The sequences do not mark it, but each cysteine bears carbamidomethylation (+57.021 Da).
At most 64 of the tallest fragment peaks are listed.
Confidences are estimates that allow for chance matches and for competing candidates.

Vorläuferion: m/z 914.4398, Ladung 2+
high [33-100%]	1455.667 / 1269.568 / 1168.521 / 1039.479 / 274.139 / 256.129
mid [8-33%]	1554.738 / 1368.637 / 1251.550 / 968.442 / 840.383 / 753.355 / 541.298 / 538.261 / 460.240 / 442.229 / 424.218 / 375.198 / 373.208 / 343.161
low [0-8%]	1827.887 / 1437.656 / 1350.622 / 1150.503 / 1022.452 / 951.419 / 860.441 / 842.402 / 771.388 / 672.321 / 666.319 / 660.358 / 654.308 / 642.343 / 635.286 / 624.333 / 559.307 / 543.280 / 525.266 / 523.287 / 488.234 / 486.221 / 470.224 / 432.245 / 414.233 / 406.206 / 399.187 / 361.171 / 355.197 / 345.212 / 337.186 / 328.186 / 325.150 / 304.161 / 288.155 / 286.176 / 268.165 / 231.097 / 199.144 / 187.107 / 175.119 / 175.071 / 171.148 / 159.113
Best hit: SSVVSVTEAQSSQYAER
P(correct): 0.99
Theoretical neutral mass: 1826.8646 Da
Share of listed intensity explained: 88%
Stretches of unproven order: none
Peak labels:
ion	m/z
y11	1269.568
y13	1455.667
y9	1039.479
b3-H2O	256.129
y10	1168.521
b3	274.139
y8	968.442
y7	840.383
y12	1368.637
b5-H2O	442.229
y6	753.355
b4	373.208
y14	1554.738
b6-H2O	541.298
y4	538.261
y3	375.198
b5	460.240
y11-H2O	1251.550
y13-H2O	1437.656
y1	175.119
a4	345.212
y5	666.319
int. SVV-H2O	268.165
y2	304.161
int. SV	187.107
b4-H2O	355.197
y8-NH3	951.419
int. SVV	286.176
y10-H2O	1150.503
b2	175.071
b7	660.358
b7-H2O	642.343
b6	559.307
y11++	635.286
b8-H2O	771.388
b9	860.441
y9-NH3	1022.452
int. SV-CO	159.113
int. SVT	288.155
int. VV-CO	171.148
y12-H2O	1350.622
int. TE	231.097
a5	432.245
int. VV	199.144

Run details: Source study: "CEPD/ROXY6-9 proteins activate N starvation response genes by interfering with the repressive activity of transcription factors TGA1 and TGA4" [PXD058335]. Species: Arabidopsis thaliana. Roots labeled with 150 µM biotin for 1 h; streptavidin bead enrichment of biotinylated proteins, SDS-PAGE in-gel trypsin digest, C18 StageTip cleanup; nanoLC-MS/MS on Q Exactive HF, DDA top10 HCD. Sample details: strain: Col-0; material: root; treatment: biotin 150 µM, 1 h; extract: streptavidin pull-down of biotinylated proteins. Protease: trypsin. For these measurements the instrument was Q Exactive HF. Note that fragments of known charge are reported as if singly charged.